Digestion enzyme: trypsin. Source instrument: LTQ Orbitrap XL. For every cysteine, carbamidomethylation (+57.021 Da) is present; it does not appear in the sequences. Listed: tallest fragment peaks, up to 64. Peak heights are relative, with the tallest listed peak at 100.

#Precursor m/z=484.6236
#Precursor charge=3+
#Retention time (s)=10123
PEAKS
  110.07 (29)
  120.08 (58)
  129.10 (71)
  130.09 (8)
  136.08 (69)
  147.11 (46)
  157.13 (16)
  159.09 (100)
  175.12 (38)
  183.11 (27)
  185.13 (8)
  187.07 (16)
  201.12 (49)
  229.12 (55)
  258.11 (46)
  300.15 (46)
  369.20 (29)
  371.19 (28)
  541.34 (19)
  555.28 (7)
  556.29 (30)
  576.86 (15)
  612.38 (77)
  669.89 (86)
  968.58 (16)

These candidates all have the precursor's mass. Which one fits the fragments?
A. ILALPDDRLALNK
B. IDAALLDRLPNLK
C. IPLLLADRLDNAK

Best fit: B
Looking at matched b and y ions, we get 2 for A, 9 for B and 2 for C.

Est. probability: 0.99
Peak annotations: y(1) at 147.11; y(8) at 968.58; y(9)++ at 541.34; y(10)++ at 576.86; y(11)++ at 612.38; y(12)++ at 669.89; b(2) at 229.12; b(3) at 300.15; b(4) at 371.19; y(1)-H2O at 129.10; y(1)-NH3 at 130.09; a(2) at 201.12; AL-CO internal at 157.13; AL internal at 185.13; DA internal at 187.07; DAA internal at 258.11